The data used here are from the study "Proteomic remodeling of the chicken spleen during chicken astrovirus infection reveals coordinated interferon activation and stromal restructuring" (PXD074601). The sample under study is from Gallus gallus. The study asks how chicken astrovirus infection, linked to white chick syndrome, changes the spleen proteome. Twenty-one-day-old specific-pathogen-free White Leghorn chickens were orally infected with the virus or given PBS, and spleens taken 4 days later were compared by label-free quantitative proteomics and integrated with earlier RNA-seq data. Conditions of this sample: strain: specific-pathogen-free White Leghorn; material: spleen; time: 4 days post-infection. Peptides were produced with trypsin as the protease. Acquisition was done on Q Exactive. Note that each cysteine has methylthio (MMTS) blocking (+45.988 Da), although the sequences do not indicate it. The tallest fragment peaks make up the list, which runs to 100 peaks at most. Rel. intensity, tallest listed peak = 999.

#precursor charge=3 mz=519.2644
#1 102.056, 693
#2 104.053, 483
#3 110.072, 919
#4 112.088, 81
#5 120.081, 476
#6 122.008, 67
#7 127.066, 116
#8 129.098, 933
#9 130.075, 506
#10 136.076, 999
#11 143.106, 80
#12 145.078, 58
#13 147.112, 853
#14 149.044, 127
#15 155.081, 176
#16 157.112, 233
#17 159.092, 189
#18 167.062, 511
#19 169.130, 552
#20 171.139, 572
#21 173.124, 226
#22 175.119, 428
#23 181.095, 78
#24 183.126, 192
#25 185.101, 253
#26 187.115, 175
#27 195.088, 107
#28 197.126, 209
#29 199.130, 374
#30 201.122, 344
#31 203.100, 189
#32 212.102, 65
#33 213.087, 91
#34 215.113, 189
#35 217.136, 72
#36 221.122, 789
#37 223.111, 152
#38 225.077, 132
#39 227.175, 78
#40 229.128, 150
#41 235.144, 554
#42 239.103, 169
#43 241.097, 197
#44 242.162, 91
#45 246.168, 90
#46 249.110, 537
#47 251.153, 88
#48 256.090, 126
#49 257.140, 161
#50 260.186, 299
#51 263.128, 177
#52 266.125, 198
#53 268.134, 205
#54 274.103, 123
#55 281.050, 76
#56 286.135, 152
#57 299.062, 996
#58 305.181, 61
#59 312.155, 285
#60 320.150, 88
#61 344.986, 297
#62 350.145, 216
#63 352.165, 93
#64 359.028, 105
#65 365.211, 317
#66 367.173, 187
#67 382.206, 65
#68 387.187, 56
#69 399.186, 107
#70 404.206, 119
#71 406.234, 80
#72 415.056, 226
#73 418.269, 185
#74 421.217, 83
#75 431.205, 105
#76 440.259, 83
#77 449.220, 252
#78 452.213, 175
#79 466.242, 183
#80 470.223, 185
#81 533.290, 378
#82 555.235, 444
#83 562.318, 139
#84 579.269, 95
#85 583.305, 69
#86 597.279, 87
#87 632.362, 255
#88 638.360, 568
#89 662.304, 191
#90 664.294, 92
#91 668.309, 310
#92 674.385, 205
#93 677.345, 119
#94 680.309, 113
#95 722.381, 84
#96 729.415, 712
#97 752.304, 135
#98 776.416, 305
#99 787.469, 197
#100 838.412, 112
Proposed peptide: QHTVMTEPVDSALK (prob. 99%)
Modifications: none
Elemental formula: C66H110N18O23S
Precursor mass error: +0.1 ppm
Bond coverage: 9 of 13
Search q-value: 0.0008
Order not fixed by the main ion series: Q1-H2, T6-E7, S11-L13
Assigned peaks: 110.072 (imm. H) | 147.112 (y1) | 729.415 (y7) | 102.056 (imm. E) | 104.053 (imm. M) | 533.290 (y5) | 201.122 (y4-NH3(2+)) | 365.211 (y7(2+)) | 312.155 (int(PVD)) | 632.362 (y6) | 350.145 (b3-NH3) | 266.125 (b2) | 367.173 (b3) | 470.223 (int(PVDSA)) | 418.269 (y4) | 466.242 (b4) | 274.103 (int(DSA)) | 399.186 (int(PVDS)) | 579.269 (b5-H2O) | 597.279 (b5) | 421.217 (y8-NH3(2+)) | 583.305 (int(PVDSAL)) | 387.187 (int(DSAL))